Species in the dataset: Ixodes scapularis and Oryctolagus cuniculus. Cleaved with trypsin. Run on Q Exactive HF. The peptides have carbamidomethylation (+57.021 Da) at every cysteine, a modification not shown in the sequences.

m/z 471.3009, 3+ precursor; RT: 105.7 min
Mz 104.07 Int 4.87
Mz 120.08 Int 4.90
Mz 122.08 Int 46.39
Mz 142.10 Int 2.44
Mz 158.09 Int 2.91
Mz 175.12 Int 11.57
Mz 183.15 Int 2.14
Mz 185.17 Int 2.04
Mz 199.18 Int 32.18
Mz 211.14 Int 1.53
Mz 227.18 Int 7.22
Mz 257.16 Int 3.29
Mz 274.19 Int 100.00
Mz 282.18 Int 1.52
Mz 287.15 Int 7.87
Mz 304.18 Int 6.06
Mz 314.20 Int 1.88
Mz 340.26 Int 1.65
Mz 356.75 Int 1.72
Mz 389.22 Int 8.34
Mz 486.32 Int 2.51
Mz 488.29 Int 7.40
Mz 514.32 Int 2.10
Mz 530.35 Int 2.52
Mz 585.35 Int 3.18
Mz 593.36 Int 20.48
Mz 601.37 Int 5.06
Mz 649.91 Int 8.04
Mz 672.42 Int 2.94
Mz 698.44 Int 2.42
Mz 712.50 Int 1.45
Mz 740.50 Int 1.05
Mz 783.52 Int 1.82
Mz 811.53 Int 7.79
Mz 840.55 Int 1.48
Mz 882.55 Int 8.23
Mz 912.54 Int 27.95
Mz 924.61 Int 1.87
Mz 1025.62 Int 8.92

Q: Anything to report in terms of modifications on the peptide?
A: No, none to report.

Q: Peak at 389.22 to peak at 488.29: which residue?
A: Measured gap 99.07 versus residue mass 99.07: a match to valine (V).

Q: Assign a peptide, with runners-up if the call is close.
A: LLFRPIALVDVR
How sure: firm, 99%

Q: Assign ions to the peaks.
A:
m/z 274.19: y2
m/z 199.18: a2
m/z 593.36: y10++
m/z 175.12: y1
m/z 389.22: y3
m/z 882.55: y8
m/z 649.91: y11++
m/z 811.53: b7
m/z 488.29: y4
m/z 227.18: b2
m/z 304.18: int FR
m/z 601.37: y5
m/z 120.08: imm(F)
m/z 257.16: y2-NH3
m/z 158.09: y1-NH3
m/z 530.35: b4
m/z 183.15: int PI-CO
m/z 514.32: int LFRP
m/z 314.20: b5++
m/z 924.61: b8
m/z 211.14: int PI
m/z 282.18: int PIA

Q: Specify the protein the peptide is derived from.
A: Uncharacterized protein (A0A1S4KP66, Ixodes scapularis), residues 186 to 197 (shared; other genes: 1).

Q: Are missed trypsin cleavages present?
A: None.

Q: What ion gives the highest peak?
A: m/z 274.19, ion y2, the last 2 residues (VR), charge 1+.